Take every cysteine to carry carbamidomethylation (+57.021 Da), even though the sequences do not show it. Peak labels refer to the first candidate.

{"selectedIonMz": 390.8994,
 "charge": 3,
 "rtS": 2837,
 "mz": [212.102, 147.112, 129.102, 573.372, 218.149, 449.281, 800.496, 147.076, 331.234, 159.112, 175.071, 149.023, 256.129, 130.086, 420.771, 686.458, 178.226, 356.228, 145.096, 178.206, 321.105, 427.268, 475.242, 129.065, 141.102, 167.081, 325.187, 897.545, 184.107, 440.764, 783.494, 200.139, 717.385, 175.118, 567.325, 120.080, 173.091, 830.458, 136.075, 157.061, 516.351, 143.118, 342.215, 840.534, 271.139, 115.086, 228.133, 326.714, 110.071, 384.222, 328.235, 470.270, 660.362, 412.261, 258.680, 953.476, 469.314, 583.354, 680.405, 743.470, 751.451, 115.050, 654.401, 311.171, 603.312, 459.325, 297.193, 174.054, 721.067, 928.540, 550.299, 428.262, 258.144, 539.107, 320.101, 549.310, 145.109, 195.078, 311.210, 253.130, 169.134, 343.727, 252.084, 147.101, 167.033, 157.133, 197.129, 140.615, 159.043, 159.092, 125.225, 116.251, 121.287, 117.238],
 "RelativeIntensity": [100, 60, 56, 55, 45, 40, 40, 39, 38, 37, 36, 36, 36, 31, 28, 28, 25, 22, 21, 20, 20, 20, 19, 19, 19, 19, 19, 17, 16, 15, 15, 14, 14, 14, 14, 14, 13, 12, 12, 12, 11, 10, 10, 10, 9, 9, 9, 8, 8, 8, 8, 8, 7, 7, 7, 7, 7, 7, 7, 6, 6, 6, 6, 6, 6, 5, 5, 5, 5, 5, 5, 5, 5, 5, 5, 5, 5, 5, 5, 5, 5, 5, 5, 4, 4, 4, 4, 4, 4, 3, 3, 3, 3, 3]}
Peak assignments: {"129.102": "y1-H2O", "130.086": "y1-NH3", "147.076": "a2", "147.112": "y1", "157.061": "b2-H2O", "175.071": "b2", "200.139": "y2-H2O", "218.149": "y2", "256.129": "b3-H2O", "311.171": "int(VPN)", "325.187": "int(PNI)", "331.234": "y3", "343.727": "y5++", "427.268": "int(K(gg)LA)", "440.764": "y7-NH3++", "449.281": "y7++", "469.314": "int(IK(gg)L)", "470.270": "int(NIK(gg))", "567.325": "int(PNIK(gg))", "573.372": "y4", "583.354": "int(NIK(gg)L)", "680.405": "int(PNIK(gg)L)", "686.458": "y5", "800.496": "y6", "897.545": "y7"}
Best hit: SSVPNIK(gg)LAK, 0.99
Modified residues: a diglycine remnant of ubiquitin on K7
Elemental formula: C51H91N15O16
Theoretical neutral mass: 1169.6768 Da
Protein match: Claudin-12 (CLDN12, P56749)
Residues: 115-124
Protein's organism: Homo sapiens
Neutral mass: 1169.676 Da
Residues whose order the peaks leave open: none

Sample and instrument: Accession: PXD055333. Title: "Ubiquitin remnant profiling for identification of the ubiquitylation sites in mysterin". Organism of origin: Homo sapiens. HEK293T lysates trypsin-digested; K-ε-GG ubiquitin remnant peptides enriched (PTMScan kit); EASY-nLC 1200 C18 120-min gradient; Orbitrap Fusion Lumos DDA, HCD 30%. Recorded for this sample: strain: HEK293T; material: cells; genotype: mysterin ATPase mutant (K2426A/K2775A) overexpression; extract: K-ε-GG ubiquitin remnant peptide enrichment. The protease used was trypsin. Instrument = Orbitrap Fusion Lumos; fragmentation = HCD.